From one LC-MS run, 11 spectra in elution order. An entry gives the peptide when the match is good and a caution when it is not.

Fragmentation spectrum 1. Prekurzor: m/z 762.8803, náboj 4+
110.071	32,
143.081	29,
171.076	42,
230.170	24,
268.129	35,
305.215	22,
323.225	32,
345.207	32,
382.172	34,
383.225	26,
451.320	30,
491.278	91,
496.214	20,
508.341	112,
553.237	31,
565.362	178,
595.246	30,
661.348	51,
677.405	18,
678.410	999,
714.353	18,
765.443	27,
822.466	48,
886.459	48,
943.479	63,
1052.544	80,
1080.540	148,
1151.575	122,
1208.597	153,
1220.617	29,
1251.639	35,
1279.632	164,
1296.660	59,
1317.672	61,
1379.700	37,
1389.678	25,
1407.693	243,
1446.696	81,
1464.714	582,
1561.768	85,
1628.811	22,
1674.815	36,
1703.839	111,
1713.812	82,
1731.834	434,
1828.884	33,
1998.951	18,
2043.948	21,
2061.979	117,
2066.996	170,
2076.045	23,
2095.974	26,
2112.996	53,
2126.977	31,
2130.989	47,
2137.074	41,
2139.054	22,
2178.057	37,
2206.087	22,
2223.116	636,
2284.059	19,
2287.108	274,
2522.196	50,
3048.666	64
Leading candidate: [TMTpro]-GEP[Oxidation]GPQGHAGAQGPP[Oxidation]GPP[Oxidation]GNNGSP[Oxidation]GGK[TMTpro]
Confidence: fair
Lower-ranked matches: -
Peak identities: 110.071 = Imm-H, 143.081 = P[Oxidation]G-CO internal, 171.076 = P[Oxidation]G internal, 268.129 = P[Oxidation]GP internal, 305.215 = cleaved tag, 382.172 = PP[Oxidation]GN internal, 383.225 = y5 2+, 451.320 = y1, 491.278 = b2, 496.214 = PP[Oxidation]GNN internal, 508.341 = y2, 553.237 = PP[Oxidation]GNNG internal, 565.362 = y3, 661.348 = b4, 678.410 = y4, 765.443 = y5, 822.466 = y6, 886.459 = b6, 943.479 = b7, 1052.544 = a8, 1080.540 = b8, 1151.575 = b9, 1208.597 = b10, 1220.617 = y10, 1251.639 = a11, 1279.632 = b11, 1317.672 = y11, 1379.700 = a12, 1389.678 = b12-H2O, 1407.693 = b12, 1446.696 = b13-H2O, 1464.714 = b13, 1561.768 = b14, 1674.815 = b15, 1703.839 = a16, 1713.812 = b16-H2O, 1731.834 = b16, 1828.884 = b17, 1998.951 = b19, 2095.974 = b20-NH3, 2112.996 = b20, 2284.059 = b22

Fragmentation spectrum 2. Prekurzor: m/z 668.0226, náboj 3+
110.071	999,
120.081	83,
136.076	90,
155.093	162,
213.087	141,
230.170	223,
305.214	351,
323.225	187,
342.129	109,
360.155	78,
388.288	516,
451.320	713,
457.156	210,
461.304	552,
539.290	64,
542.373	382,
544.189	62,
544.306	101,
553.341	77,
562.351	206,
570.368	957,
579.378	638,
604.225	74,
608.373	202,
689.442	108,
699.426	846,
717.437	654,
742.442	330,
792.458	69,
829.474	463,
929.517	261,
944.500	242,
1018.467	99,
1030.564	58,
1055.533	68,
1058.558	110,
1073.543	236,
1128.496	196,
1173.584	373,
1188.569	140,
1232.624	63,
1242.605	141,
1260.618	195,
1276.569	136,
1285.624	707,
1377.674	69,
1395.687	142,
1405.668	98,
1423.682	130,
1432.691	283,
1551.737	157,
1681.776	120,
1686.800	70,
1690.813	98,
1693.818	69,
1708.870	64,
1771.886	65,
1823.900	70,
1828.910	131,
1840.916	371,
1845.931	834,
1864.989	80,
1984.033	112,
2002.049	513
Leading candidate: HK[TMTpro]FPDEDSYQK[TMTpro]
Confidence: firm
Lower-ranked matches: -
Modifications: a TMTpro tag on K2 and a TMTpro tag on K11
Formula: C78[13C]14H138N18[15N]4O27
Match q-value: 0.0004
Peak identities: 110.071 = Imm-H, 120.081 = Imm-F, 136.076 = Imm-Y, 213.087 = PD internal, 305.214 = cleaved tag, 342.129 = PDE internal, 360.155 = FPD internal, 451.320 = y1, 457.156 = PDED internal, 542.373 = a2, 544.189 = PDEDS internal, 553.341 = b2-NH3, 562.351 = y2-NH3, 570.368 = b2, 579.378 = y2, 689.442 = a3, 699.426 = b3-H2O, 717.437 = b3, 742.442 = y3, 792.458 = K[TMTpro]FPD internal, 829.474 = y4, 929.517 = b5, 944.500 = y5, 1030.564 = a6, 1055.533 = y6-H2O, 1058.558 = b6, 1073.543 = y6, 1173.584 = b7, 1188.569 = y7, 1232.624 = a8, 1242.605 = b8-H2O, 1260.618 = b8, 1285.624 = y8, 1395.687 = a9, 1405.668 = b9-H2O, 1423.682 = b9, 1432.691 = y9, 1551.737 = b10, 1864.989 = y10, 2002.049 = p

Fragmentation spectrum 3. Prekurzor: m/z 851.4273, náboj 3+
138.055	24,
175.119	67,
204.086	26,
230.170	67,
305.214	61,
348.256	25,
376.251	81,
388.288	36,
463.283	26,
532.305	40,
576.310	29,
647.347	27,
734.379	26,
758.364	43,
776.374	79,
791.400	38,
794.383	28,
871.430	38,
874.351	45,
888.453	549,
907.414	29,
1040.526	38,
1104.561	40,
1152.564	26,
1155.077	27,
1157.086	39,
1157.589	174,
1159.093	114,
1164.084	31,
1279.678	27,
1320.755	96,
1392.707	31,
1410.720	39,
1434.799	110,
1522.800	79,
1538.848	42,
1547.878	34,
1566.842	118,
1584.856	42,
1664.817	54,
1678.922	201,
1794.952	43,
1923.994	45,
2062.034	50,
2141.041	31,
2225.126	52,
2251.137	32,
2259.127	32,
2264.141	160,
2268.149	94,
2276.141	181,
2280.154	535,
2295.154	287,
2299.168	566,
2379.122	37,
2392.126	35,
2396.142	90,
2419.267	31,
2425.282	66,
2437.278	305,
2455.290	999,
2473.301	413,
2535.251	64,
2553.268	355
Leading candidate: [TMTpro]-ASS[Phospho]EDMLNK[TMTpro]PGSASSGVAR
Confidence: good
Lower-ranked matches: -
Modifications: a TMTpro tag on the N-terminus, phosphorylation on S3 and a TMTpro tag on K9
Formula: C90[13C]14H177N26[15N]4O39PS
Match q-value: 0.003
Peak identities: 175.119 = y1, 305.214 = cleaved tag, 348.256 = a1, 376.251 = b1, 463.283 = b2, 532.305 = b3-H3PO4, 576.310 = y6, 647.347 = y7, 734.379 = y8, 776.374 = b5-H3PO4, 791.400 = y9, 871.430 = y10-NH3, 874.351 = b5, 888.453 = y10, 907.414 = b6-H3PO4, 1320.755 = y11, 1434.799 = y12, 1547.878 = y13, 1566.842 = b9-H3PO4, 1664.817 = b9, 1678.922 = y14

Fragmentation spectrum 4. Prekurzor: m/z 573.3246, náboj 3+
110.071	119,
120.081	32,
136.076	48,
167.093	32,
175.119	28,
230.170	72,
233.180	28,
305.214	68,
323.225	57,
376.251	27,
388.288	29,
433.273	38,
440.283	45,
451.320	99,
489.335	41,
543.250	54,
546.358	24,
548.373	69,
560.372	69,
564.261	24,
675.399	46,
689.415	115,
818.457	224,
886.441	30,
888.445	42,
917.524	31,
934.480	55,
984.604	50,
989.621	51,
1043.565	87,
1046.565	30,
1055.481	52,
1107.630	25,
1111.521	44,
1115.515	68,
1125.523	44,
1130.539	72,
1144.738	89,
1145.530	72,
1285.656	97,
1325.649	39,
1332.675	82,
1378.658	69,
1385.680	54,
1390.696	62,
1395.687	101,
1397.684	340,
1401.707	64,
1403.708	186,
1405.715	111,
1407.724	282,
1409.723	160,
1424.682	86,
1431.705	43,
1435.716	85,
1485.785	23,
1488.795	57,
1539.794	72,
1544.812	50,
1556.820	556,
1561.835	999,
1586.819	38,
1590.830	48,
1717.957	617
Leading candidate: unidentified

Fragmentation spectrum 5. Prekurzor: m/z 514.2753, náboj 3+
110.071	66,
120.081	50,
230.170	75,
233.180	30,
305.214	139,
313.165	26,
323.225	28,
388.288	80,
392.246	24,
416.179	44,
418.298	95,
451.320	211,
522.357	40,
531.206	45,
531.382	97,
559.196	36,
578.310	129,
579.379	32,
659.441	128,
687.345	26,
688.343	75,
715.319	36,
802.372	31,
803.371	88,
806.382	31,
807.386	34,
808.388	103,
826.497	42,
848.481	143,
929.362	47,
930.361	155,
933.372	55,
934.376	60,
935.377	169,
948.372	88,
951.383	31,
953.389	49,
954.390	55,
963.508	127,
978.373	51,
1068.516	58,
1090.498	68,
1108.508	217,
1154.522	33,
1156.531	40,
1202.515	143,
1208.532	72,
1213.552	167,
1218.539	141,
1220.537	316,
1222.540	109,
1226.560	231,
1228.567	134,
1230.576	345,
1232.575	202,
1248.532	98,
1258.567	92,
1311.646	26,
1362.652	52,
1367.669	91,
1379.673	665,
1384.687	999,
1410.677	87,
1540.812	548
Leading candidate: [TMTpro]-SADDFIDK[TMTpro] plus a sodium ion in place of a proton (+21.982 Da), site not determined
Confidence: tentative
Lower-ranked matches: -
Peak identities: 120.081 = Imm-F, 305.214 = cleaved tag, 392.246 = b1, 451.320 = y1, 578.310 = b3, 715.319 = b4, 826.497 = y4, 963.508 = y5, 1090.498 = b7, 1540.812 = p

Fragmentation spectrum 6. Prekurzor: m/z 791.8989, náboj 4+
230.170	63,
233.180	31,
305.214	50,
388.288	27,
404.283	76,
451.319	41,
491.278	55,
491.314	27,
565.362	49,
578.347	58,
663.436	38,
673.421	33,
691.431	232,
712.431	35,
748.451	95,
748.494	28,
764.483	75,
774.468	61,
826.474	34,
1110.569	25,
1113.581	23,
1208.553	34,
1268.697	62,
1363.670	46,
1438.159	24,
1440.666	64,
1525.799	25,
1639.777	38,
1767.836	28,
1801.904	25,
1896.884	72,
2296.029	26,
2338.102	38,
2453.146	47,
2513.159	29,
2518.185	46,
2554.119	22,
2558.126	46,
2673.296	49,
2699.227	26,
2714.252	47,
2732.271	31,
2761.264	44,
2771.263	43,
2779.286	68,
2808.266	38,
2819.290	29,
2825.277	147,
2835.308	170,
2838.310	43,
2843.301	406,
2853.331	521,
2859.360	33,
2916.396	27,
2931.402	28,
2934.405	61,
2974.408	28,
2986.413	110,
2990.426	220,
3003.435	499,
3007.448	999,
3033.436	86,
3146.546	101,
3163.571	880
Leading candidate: unknown

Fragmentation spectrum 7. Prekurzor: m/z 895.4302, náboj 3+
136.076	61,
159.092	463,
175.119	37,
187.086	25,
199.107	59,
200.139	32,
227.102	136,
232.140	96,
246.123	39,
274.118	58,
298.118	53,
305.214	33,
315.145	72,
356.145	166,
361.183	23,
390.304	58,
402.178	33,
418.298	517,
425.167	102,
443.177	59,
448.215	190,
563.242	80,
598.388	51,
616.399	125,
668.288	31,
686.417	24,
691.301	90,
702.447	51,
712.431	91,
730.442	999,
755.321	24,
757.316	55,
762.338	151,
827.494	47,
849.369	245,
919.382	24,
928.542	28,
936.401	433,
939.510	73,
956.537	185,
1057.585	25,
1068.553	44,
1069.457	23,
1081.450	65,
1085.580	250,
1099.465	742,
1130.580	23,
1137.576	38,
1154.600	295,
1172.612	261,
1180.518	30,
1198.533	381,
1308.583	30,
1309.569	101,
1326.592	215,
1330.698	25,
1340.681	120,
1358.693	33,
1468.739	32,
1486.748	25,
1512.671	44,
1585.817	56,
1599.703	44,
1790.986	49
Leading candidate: [TMTpro]-LPTNPEESWQVYSSAQDSEGR
Confidence: firm
Lower-ranked matches: -
Modifications: a TMTpro tag on the N-terminus
Formula: C109[13C]7H175N29[15N]2O42
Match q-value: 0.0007
Peak identities: 136.076 = Imm-Y, 159.092 = Imm-W, 175.119 = y1, 199.107 = PT internal, 227.102 = PE internal, 232.140 = y2, 246.123 = SW-CO internal, 274.118 = SW internal, 305.214 = cleaved tag, 315.145 = WQ internal, 356.145 = PEE internal, 361.183 = y3, 390.304 = a1, 402.178 = SWQ internal, 418.298 = b1, 443.177 = PEES internal, 448.215 = y4, 563.242 = y5, 598.388 = b3-H2O, 616.399 = b3, 668.288 = PTNPEE internal, 691.301 = y6, 702.447 = a4, 712.431 = b4-H2O, 730.442 = b4, 757.316 = PEESWQ internal, 762.338 = y7, 827.494 = b5, 849.369 = y8, 919.382 = y9-NH3, 928.542 = a6, 936.401 = y9, 939.510 = b6-NH3, 956.537 = b6, 1057.585 = a7, 1068.553 = b7-NH3, 1081.450 = y10-H2O, 1085.580 = b7, 1099.465 = y10, 1154.600 = b8-H2O, 1172.612 = b8, 1180.518 = y11-H2O, 1198.533 = y11, 1308.583 = y12-H2O, 1309.569 = y12-NH3, 1326.592 = y12, 1330.698 = a9, 1340.681 = b9-H2O, 1358.693 = b9, 1468.739 = b10-H2O, 1486.748 = b10, 1512.671 = y13, 1585.817 = b11, 1599.703 = y14

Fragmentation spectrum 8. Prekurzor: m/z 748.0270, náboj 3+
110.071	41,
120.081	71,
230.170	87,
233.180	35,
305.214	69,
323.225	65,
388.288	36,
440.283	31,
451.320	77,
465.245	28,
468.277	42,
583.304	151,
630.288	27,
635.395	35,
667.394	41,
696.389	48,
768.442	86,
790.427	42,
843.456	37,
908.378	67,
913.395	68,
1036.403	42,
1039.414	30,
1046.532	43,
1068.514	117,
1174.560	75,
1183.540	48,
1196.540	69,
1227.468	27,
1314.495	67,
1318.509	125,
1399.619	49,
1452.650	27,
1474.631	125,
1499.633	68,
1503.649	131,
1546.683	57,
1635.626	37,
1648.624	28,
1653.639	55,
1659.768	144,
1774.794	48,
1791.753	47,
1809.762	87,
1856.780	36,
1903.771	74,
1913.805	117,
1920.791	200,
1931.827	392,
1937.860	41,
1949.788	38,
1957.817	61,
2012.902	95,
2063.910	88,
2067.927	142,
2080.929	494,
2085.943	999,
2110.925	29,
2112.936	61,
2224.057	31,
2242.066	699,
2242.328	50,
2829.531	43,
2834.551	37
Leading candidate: [TMTpro]-YDLFSEDYDTSEK[TMTpro], carrying a sodium ion in place of a proton (+21.982 Da) at an undetermined site
Confidence: good
Lower-ranked matches: -
Peak identities: 120.081 = Imm-F, 305.214 = cleaved tag, 440.283 = a1, 451.320 = y1, 468.277 = b1, 583.304 = b2, 667.394 = y3, 696.389 = b3, 768.442 = y4, 843.456 = b4, 1068.514 = y6, 1174.560 = b7, 1183.540 = y7, 1399.619 = y9, 1474.631 = b9, 1546.683 = y10, 1659.768 = y11, 1774.794 = y12, 1791.753 = b12, 2242.066 = p

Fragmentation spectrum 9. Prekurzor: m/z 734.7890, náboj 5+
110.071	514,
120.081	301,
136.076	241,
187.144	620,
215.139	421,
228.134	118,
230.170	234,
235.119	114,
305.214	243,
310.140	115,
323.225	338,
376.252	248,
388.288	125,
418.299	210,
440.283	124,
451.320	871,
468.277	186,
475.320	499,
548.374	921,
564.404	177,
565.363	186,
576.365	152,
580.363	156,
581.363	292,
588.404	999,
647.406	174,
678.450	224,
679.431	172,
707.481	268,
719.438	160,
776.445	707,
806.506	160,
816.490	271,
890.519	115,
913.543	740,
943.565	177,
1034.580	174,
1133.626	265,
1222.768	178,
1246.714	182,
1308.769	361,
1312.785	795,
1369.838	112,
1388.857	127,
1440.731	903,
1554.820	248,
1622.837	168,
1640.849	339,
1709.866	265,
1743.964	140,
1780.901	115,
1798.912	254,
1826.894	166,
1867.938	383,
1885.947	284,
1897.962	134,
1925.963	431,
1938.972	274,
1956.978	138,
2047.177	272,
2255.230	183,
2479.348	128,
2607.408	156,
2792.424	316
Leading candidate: [TMTpro]-LGTAEIEDAMADHPAVPETAVIGYPHDIK[TMTpro] at M+1
Confidence: firm
Lower-ranked matches: -
Modifications: a TMTpro tag on the N-terminus and a TMTpro tag on K29
Formula: C151[13C]14H260N36[15N]4O51S
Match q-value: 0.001
Peak identities: 110.071 = Imm-H, 136.076 = Imm-Y, 305.214 = cleaved tag, 418.299 = b1, 451.320 = y1, 475.320 = b2, 548.374 = a3, 564.404 = y2, 576.365 = b3, 647.406 = b4, 679.431 = y3, 776.445 = b5, 816.490 = y4, 913.543 = y5, 1133.626 = y7, 1246.714 = y8, 1743.964 = y13, 1826.894 = b15, 1897.962 = a16, 1925.963 = b16

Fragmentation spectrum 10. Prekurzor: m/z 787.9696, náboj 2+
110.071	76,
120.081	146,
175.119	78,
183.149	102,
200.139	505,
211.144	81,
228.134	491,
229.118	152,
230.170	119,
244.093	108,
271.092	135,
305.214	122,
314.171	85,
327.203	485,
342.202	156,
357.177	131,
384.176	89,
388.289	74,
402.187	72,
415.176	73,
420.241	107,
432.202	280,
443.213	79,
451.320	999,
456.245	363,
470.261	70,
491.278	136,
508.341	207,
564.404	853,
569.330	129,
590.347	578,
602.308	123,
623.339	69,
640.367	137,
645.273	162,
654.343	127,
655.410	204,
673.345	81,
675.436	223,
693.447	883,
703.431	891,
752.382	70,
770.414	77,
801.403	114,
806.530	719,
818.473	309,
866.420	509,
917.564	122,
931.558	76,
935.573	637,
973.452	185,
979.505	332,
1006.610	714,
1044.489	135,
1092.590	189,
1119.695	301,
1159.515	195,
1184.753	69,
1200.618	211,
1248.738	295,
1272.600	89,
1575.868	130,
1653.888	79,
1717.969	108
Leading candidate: NLVELAELELK[TMTpro]
Confidence: firm
Lower-ranked matches: -
Modifications: a TMTpro tag on K11
Formula: C65[13C]7H124N14[15N]2O22
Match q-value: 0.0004
Peak identities: 200.139 = a2, 228.134 = b2, 229.118 = VE internal, 305.214 = cleaved tag, 314.171 = ELA internal, 327.203 = b3, 342.202 = LVE internal, 443.213 = ELAE internal, 451.320 = y1, 456.245 = b4, 564.404 = y2, 569.330 = b5, 623.339 = b6-NH3, 640.367 = b6, 675.436 = y3-H2O, 693.447 = y3, 752.382 = b7-NH3, 806.530 = y4, 917.564 = y5-H2O, 935.573 = y5, 1006.610 = y6, 1119.695 = y7, 1248.738 = y8

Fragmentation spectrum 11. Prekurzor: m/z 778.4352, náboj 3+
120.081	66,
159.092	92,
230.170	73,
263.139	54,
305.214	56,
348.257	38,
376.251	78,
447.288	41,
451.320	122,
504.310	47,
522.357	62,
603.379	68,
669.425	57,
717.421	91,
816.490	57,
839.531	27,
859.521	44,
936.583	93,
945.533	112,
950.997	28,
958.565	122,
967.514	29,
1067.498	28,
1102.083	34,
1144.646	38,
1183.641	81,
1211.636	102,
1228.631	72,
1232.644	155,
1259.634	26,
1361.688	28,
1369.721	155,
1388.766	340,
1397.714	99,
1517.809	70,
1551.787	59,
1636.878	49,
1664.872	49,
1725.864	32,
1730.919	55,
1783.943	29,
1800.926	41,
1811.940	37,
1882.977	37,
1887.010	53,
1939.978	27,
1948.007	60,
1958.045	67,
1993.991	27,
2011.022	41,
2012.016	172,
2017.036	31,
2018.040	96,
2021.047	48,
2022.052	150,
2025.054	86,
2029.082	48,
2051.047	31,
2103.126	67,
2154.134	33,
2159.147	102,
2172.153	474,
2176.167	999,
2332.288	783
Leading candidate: [TMTpro]-AAGVNVEPFWPGLFAK[TMTpro] + a sodium ion in place of a proton (+21.982 Da) (site open)
Confidence: good
Lower-ranked matches: -
Peak identities: 120.081 = Imm-F, 159.092 = Imm-W, 305.214 = cleaved tag, 348.257 = a1, 376.251 = b1, 447.288 = b2, 451.320 = y1, 504.310 = b3, 522.357 = y2, 603.379 = b4, 669.425 = y3, 717.421 = b5, 816.490 = b6, 839.531 = y5, 936.583 = y6, 967.514 = b7, 1183.641 = a9, 1211.636 = b9, 1369.721 = a10, 1397.714 = b10, 1517.809 = y10, 1551.787 = b12, 1636.878 = a13, 1664.872 = b13, 1730.919 = y12, 1783.943 = a14, 1811.940 = b14, 1882.977 = b15, 1887.010 = y14, 1958.045 = y15

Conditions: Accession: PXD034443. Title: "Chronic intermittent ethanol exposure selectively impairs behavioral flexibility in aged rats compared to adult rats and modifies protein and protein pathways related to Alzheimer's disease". The specimen is from Rattus norvegicus. Digested with trypsin. Instrument: Q Exactive HF.